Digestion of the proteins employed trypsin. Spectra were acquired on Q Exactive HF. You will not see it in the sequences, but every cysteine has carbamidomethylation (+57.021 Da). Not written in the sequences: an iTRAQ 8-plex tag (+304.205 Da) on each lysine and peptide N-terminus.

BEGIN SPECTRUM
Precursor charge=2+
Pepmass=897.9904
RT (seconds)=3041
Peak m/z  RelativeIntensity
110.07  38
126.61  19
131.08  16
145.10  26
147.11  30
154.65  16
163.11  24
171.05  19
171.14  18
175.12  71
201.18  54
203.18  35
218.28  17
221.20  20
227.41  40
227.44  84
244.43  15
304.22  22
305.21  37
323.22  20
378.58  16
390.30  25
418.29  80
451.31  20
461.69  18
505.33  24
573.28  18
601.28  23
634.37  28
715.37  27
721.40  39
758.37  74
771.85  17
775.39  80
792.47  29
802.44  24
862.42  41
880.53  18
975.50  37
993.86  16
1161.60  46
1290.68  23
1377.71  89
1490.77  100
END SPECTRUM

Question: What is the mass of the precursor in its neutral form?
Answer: 1793.966 Da [(m/z − 1.00728) × 2].

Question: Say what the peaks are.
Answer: 175.12 y1, 775.39 y6, 862.42 y7, 975.50 y8, 1161.60 y10, 1377.71 y12, 418.29 b1, 505.33 b2, 634.37 b3, 721.40 b4, 758.37 y6-NH3, 390.30 a1, 601.28 PPCFV internal, 305.21 tag ion

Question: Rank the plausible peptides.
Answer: LSESVLSPPCFVR, very high

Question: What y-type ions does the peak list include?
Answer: y1, y6, y7, y8, y10 and y12.

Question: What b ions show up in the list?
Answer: b1, b2, b3 and b4.

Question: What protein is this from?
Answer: Ubiquitin carboxyl-terminal hydrolase 7 (USP7, A0A452FY23), residues 82 to 94 (shared; other genes: 2).

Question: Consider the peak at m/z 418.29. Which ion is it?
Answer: m/z 418.29 is b1: the first residue (L), charge 1+.